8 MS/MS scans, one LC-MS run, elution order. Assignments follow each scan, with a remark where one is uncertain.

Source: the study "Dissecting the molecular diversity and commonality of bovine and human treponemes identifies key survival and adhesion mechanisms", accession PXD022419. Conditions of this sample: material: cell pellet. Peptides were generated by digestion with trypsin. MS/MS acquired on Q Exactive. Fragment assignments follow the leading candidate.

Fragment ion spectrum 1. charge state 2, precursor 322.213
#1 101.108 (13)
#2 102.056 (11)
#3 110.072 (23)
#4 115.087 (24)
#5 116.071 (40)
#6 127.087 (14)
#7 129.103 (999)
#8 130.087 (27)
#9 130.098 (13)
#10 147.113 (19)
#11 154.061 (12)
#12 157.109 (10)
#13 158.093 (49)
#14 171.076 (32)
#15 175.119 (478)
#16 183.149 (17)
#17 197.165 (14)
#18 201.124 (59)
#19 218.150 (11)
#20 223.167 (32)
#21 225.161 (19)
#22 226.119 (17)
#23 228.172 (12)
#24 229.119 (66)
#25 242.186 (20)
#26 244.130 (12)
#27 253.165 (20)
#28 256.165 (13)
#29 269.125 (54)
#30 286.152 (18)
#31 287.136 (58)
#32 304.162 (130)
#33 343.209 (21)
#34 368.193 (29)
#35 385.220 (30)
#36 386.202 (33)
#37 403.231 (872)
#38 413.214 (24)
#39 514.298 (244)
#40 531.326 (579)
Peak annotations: no ion series assigned
Rank 1: not identified

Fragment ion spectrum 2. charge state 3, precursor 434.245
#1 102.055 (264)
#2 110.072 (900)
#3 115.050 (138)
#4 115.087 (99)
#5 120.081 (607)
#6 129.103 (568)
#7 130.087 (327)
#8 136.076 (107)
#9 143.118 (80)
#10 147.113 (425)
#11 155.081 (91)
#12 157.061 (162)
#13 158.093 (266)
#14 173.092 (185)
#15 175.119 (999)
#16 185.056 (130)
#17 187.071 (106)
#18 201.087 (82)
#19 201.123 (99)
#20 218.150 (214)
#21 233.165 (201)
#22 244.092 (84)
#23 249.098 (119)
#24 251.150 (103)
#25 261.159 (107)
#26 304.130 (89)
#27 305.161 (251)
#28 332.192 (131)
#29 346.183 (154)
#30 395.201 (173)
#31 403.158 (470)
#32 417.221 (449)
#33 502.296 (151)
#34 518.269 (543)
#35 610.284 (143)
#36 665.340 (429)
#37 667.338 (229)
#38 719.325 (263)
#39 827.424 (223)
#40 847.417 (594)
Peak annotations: no ion series assigned
Rank 1: no reliable match

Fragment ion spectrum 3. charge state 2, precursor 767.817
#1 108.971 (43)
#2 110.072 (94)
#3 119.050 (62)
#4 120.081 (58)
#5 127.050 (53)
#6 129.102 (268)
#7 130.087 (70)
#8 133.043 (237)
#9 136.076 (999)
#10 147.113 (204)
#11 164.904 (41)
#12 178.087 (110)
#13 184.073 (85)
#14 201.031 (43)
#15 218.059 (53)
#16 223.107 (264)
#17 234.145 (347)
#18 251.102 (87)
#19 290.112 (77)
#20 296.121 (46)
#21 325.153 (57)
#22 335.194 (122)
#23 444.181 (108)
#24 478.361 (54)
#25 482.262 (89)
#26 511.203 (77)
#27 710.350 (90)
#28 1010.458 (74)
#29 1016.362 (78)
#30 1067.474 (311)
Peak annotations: no ion series assigned
Rank 1: no peptide assigned

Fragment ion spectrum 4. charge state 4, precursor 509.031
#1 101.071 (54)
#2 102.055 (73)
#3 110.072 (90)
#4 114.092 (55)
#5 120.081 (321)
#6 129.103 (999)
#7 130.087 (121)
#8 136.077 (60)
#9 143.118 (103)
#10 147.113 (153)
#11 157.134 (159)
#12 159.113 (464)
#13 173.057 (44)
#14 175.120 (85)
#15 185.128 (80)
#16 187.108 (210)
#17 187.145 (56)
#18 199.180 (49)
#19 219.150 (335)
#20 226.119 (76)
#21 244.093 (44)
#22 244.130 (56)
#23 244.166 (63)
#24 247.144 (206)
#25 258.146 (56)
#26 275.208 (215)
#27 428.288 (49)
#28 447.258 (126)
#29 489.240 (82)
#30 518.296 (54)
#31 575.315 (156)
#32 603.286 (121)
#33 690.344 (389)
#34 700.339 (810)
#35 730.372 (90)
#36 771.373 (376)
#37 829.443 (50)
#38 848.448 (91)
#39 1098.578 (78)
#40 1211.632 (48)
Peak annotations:
147.113 → y1 +K
275.208 → y2 +K
518.296 → y4 +QD
489.240 → b5
129.103 → y1-18
130.087 → y1-17
187.108 → y3-17^2
771.373 → b8-17
258.146 → int. GIS
447.258 → int. ISVF
101.071 → immonium Q
102.055 → immonium E
120.081 → immonium F
Rank 1: TSDKGISVFIELQPQDKK (60%)

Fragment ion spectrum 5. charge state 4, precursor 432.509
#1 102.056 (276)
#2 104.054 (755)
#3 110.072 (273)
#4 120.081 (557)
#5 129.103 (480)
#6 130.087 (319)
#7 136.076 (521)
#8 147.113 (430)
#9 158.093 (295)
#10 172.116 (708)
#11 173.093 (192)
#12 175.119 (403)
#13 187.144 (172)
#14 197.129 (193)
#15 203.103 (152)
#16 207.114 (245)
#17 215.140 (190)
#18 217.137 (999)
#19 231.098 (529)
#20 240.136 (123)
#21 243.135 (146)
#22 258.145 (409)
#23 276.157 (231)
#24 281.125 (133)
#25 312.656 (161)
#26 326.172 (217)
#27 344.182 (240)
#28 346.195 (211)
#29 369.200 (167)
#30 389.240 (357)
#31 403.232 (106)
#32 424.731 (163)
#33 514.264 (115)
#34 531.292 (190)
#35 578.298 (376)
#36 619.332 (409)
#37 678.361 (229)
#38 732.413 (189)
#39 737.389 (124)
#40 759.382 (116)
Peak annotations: no ion series assigned
Rank 1: unassigned

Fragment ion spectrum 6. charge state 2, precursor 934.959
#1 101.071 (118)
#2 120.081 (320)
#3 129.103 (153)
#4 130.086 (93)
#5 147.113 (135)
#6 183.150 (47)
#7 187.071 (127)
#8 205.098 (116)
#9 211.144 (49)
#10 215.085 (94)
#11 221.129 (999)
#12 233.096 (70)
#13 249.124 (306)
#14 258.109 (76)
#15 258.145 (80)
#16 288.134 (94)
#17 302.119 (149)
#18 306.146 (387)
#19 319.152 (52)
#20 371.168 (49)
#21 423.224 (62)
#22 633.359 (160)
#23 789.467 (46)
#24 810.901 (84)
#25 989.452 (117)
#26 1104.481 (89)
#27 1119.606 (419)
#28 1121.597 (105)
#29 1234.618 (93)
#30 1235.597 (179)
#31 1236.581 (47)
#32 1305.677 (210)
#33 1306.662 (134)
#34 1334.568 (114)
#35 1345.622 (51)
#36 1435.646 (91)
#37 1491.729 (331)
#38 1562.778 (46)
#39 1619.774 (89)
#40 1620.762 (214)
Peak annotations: no ion series assigned
Rank 1: unidentified
Some peaks fit a peptide that may have been co-isolated: TFGAGEADC[Carbamidomethyl]GLRPLFEK, charge 2, m/z 934.46; its peaks: y1 147.113, b2 249.124, b3 306.146, y3 423.224, y5 633.359, y6 789.467, y10 1234.618, y13 1491.729, y15 1619.774

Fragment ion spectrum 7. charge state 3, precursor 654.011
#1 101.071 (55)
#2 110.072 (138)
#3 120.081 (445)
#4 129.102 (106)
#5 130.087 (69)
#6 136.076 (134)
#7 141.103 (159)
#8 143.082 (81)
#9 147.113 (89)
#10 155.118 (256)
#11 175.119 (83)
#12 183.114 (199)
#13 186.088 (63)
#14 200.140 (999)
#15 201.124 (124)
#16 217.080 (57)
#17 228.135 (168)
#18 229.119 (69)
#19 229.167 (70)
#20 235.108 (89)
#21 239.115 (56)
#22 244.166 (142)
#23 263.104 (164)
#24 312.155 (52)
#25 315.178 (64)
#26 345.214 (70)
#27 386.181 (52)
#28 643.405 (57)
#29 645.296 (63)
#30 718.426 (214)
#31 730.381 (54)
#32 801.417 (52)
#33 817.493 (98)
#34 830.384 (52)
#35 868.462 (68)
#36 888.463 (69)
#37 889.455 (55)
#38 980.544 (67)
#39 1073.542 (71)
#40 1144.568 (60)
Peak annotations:
147.113 → y1 +K
868.462 → y7
129.102 → y1-18
130.087 → y1-17
228.135 → a3
110.072 → immonium H
120.081 → immonium F
136.076 → immonium Y
Rank 1: TPGFKGNNYLGHDWILK (60%)
Further peaks fit a co-eluting peptide: NIFDLTDAGQSATFHTPK, charge 3, m/z 654.99; its peaks: y2 244.166, y3 345.214, y8 888.463, y10 1073.542, y11 1144.568

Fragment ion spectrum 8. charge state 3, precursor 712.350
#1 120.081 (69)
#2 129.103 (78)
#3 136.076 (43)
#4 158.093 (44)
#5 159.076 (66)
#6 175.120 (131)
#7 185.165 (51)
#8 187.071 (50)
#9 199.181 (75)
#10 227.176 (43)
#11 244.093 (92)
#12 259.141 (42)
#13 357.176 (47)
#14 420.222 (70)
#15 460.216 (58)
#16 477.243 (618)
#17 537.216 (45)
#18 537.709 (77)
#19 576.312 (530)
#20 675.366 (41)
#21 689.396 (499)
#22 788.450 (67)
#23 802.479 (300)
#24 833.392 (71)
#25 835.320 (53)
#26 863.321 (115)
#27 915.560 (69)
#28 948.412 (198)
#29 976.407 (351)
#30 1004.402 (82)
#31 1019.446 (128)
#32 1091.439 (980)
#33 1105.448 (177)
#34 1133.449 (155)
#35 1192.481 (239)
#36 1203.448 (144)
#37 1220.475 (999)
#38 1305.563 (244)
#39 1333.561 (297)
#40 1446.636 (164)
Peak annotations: no ion series assigned
Rank 1: no confident match